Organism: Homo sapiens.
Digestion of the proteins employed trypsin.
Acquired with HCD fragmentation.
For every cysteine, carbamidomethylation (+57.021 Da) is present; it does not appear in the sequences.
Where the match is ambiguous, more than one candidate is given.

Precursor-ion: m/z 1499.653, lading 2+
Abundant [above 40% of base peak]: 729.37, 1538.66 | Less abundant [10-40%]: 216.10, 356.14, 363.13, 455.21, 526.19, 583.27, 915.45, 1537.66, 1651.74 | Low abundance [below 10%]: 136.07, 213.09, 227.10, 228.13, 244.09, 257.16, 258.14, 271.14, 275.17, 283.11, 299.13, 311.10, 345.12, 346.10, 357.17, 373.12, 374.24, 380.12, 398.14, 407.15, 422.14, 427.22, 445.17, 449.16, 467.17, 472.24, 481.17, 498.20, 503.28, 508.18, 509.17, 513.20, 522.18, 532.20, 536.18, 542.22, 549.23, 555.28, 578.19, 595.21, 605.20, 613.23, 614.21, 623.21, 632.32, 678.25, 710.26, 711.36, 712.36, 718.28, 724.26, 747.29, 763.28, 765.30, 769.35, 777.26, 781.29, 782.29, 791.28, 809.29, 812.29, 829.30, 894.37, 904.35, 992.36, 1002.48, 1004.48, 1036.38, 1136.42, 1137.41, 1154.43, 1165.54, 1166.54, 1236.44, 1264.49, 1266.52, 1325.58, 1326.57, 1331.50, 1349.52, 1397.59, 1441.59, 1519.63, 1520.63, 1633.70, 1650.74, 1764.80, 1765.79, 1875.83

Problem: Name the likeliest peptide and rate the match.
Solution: SQM[+15.9949]YSTDYDQILPDCYSWPEEVQK 0.90

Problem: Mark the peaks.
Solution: immonium Y 136.07, int PD 213.09, b2 216.10, int PE 227.10, int VQ 228.13, int DQ 244.09, y2-H2O 257.16, y2-NH3 258.14, y2 275.17, int M[+15.9949]Y-CO 283.11, b3-CH4SO 299.13, int M[+15.9949]Y 311.10, b3-H2O 345.12, b3-NH3 346.10, int PEE 356.14, int DQI 357.17, b3 363.13, int PDC 373.12, y3 374.24, int M[+15.9949]YS-H2O 380.12, int M[+15.9949]YS 398.14, int YDQ 407.15, int PEEV 455.21, int YSTD 467.17, a4 498.20, y4 503.28, b4-H2O 508.18, b4-NH3 509.17, int DYDQ 522.18, b4 526.19, int PDCY 536.18, int WPEE 542.22, b5-CH4SO 549.23, int PEEVQ 583.27, b5-H2O 595.21, b5 613.23, int PDCYS 623.21, y5 632.32, y6-H2O 711.36, y6 729.37, b7-CH4SO 765.30, int PDCYSW 809.29, b7 829.30, y7 915.45, b8 992.36, y8 1002.48, y9 1165.54, y10 1325.58, b11-NH3 1331.50, y12-H2O 1519.63, y12-NH3 1520.63, y12 1537.66, y12 iso1 1538.66, y13-NH3 1633.70, y13 1650.74, y13 iso1 1651.74

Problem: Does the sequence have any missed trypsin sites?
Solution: It has none.

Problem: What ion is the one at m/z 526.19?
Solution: For m/z 526.19, the assignment is b4: the first 4 residues (SQMY), charge 1+.

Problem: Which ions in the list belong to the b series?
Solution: b2, b3, b4, b5, b7 and b8.